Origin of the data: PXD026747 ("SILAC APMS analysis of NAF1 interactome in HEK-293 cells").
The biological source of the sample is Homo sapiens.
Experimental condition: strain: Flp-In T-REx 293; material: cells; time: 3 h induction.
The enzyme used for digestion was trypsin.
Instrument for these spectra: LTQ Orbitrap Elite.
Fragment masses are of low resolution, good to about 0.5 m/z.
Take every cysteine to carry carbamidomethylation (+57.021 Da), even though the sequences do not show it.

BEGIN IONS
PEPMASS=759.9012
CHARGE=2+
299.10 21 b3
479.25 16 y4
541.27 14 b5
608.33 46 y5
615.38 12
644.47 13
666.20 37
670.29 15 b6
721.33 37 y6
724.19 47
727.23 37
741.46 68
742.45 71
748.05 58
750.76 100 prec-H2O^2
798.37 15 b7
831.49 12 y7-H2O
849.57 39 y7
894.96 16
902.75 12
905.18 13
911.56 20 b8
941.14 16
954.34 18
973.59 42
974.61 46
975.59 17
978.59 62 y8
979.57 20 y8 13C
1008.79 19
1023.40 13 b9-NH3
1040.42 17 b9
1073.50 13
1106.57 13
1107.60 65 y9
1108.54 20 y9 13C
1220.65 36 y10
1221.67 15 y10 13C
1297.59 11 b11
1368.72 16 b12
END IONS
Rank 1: IGQLEEQLEQEAK[Label:2H(4)], confident
Modified residues: a SILAC label on K13 | Chemical formula: C64H103[2H]4N17O25 | Mass error: +0.2 ppm | Bond coverage: 9 of 12 | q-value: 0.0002 | Protein's organism: Homo sapiens | Precursor neutral mass: 1517.788 Da